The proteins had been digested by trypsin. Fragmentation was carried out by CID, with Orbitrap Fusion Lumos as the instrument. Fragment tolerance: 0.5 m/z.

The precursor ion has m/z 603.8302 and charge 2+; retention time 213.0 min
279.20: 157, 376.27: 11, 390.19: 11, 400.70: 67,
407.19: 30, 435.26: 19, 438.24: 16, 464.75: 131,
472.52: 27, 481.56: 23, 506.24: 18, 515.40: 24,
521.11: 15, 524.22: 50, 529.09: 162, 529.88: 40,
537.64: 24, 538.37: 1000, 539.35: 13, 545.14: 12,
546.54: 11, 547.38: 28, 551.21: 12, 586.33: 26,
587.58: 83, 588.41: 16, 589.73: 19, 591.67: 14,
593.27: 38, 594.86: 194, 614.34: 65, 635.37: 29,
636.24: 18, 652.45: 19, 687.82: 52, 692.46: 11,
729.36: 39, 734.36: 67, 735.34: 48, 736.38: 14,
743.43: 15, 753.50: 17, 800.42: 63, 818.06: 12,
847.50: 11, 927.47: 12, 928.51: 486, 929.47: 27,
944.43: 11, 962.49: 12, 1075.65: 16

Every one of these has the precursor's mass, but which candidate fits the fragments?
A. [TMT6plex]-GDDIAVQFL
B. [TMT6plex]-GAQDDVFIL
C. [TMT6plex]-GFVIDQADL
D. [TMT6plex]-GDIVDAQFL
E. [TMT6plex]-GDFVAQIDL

The answer is D.

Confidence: confident, 99%
Peak identities:
- 279.20: y2
- 407.19: y3
- 515.40: b3
- 586.33: a4
- 593.27: y5
- 594.86: parent-18(2+)
- 614.34: b4
- 729.36: b5
- 800.42: b6
- 928.51: b7
- 929.47: b7+i